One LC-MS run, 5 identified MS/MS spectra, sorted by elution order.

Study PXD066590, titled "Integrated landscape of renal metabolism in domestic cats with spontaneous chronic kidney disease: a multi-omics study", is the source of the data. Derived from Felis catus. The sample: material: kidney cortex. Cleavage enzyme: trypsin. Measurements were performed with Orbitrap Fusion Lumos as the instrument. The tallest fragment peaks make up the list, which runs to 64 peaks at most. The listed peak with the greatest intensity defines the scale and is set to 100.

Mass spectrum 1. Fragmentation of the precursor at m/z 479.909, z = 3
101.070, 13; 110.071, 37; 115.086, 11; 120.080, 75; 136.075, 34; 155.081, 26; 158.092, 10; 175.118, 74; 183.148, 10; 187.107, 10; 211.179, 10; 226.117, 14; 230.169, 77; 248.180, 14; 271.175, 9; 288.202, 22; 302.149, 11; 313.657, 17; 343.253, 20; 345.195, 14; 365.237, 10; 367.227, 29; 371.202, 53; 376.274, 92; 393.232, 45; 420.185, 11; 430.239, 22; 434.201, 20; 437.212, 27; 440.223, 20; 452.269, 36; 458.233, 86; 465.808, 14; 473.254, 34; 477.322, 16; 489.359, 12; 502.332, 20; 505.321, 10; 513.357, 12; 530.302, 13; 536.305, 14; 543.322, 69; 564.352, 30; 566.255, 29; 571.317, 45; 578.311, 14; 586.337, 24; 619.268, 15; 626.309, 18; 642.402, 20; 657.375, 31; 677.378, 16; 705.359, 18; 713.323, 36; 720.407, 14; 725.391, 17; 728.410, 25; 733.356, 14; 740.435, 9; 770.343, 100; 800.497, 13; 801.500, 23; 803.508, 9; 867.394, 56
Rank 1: RVDSIPGFEFDR (almost certain)
Annotated peaks: {"y6": 770.343, "b4": 458.233, "b2-NH3++": 120.080, "y1": 175.118, "a5": 543.322, "y7": 867.394, "b3": 371.202, "b5": 571.317, "y5": 713.323, "y4": 566.255, "y3": 437.212, "a4": 430.239, "b4-H2O": 440.223, "y7++": 434.201, "b7": 725.391, "internal PGF": 302.149, "y3-NH3": 420.185, "y1-NH3": 158.092}

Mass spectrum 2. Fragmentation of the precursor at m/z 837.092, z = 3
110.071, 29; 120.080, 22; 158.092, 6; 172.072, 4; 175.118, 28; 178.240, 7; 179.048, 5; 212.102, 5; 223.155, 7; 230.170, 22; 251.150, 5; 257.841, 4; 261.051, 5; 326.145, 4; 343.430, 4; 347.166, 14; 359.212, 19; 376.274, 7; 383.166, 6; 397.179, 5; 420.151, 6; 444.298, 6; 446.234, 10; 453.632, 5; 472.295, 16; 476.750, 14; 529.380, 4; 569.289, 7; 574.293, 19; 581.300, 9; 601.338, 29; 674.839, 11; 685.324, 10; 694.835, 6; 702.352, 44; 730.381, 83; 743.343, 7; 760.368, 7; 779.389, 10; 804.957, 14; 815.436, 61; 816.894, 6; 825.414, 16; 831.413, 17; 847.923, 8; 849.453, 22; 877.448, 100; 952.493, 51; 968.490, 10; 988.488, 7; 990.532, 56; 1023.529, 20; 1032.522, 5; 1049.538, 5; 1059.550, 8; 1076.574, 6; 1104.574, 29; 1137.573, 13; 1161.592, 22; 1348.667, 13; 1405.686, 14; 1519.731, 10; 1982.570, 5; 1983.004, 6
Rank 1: [+229.1629]-ELEEFINGPNNAHIQQVGDR (almost certain)
Annotated peaks: {"b5": 877.448, "b4": 730.381, "y7": 815.436, "b6": 990.532, "y8": 952.493, "y6": 702.352, "imm(H)": 110.071, "b7": 1104.574, "b3": 601.338, "y1": 175.118, "imm(F)": 120.080, "b8": 1161.592, "a5": 849.453, "tag ion": 230.170, "y9": 1023.529, "y5": 574.293, "b1": 359.212, "prec-NH3+++": 831.413, "b2": 472.295, "y13": 1405.686, "y8++": 476.750, "y3": 347.166, "y10": 1137.573, "y12": 1348.667, "y12++": 674.839, "y14": 1519.731, "y4": 446.234, "y6-NH3": 685.324, "b15++": 968.490, "b13++": 847.923, "y14++": 760.368, "internal HI-CO": 223.155, "y10++": 569.289, "y1-NH3": 158.092, "y13-NH3++": 694.835, "a7": 1076.574, "a2": 444.298, "internal NGPN": 383.166, "b16++": 1032.522, "internal HI": 251.150, "internal PN": 212.102, "internal PNNA": 397.179, "internal PNN": 326.145, "internal NG": 172.072}

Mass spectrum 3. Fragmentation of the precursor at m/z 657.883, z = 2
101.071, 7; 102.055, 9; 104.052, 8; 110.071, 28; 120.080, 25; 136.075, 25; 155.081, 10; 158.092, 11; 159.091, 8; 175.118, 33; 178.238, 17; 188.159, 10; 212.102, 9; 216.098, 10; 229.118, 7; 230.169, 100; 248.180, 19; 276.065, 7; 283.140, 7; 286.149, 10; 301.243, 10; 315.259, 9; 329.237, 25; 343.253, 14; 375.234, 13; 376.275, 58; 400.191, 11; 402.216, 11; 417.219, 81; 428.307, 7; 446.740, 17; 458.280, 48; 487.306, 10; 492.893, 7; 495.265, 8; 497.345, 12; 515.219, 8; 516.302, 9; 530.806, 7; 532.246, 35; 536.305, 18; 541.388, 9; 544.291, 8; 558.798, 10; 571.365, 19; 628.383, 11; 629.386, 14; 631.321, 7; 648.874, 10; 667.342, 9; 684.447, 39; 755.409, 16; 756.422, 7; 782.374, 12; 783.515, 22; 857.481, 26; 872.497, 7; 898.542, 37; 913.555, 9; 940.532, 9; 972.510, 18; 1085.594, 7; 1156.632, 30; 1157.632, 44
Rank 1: [+229.1629]-IDILVN[+0.9840]NAGR (almost certain)
Annotated peaks: {"tag ion": 230.169, "y4": 417.219, "b2": 458.280, "b4": 684.447, "b6": 898.542, "y5": 532.246, "y1": 175.118, "y8": 857.481, "b5": 783.515, "b3": 571.365, "y9": 972.510, "b1": 343.253, "y4-NH3": 400.191, "y1-NH3": 158.092, "prec-H2O++": 648.874, "y3-NH3": 286.149, "a1": 315.259, "y5-NH3": 515.219}

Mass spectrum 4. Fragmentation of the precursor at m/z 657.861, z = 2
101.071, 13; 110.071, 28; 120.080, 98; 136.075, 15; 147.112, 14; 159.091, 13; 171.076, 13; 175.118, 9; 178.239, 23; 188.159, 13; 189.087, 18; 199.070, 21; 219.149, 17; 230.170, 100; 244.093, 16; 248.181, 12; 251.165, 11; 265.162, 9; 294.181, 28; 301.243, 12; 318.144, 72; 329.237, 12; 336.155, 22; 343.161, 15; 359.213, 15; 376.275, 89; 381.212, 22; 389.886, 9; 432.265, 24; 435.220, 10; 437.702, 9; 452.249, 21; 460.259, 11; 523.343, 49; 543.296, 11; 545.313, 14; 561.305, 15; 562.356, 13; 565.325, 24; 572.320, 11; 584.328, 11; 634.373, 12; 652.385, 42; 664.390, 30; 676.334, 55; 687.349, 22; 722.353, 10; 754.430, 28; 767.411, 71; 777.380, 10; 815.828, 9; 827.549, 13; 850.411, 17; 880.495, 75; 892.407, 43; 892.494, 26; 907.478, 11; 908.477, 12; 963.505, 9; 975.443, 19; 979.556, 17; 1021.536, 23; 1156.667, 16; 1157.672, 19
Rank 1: STFVLDEFK[+229.1629] (almost certain)
Annotated peaks: {"tag ion": 230.170, "imm(F)": 120.080, "y1": 376.275, "y5": 880.495, "b3-H2O": 318.144, "y4": 767.411, "y2": 523.343, "y3": 652.385, "b3": 336.155, "b2": 189.087, "y6": 979.556, "b2-H2O": 171.076, "y3-H2O": 634.373, "b4": 435.220}

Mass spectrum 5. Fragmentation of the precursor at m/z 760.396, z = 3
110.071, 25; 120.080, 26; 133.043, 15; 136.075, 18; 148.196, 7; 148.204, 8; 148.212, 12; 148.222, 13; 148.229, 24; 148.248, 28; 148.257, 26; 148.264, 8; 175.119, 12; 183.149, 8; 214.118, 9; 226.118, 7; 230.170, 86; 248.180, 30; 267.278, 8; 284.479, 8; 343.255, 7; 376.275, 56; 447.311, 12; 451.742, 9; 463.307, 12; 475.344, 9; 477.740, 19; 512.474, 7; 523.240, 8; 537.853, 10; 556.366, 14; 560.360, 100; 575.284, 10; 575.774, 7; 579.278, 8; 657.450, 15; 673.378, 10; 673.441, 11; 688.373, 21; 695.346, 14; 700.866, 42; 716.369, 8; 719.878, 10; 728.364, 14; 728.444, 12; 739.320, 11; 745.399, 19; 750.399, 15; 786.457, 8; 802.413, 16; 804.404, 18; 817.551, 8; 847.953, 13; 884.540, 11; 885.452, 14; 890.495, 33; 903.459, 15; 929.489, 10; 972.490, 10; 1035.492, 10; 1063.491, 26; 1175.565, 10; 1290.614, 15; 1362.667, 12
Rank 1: [+229.1629]-N[+0.9840]ETLGGTC[+57.0215]LNVGC[+57.0215]IPSK[+229.1629] (highly likely)
Annotated peaks: {"y3": 560.360, "tag ion": 230.170, "y1": 376.275, "y6": 890.495, "b8": 1063.491, "b4": 688.373, "b6": 802.413, "imm(C(cam))": 133.043, "b10": 1290.614, "b7": 903.459, "b7-H2O": 885.452, "b5-NH3": 728.364, "y2": 463.307, "y4": 673.441, "a8": 1035.492, "b3": 575.284}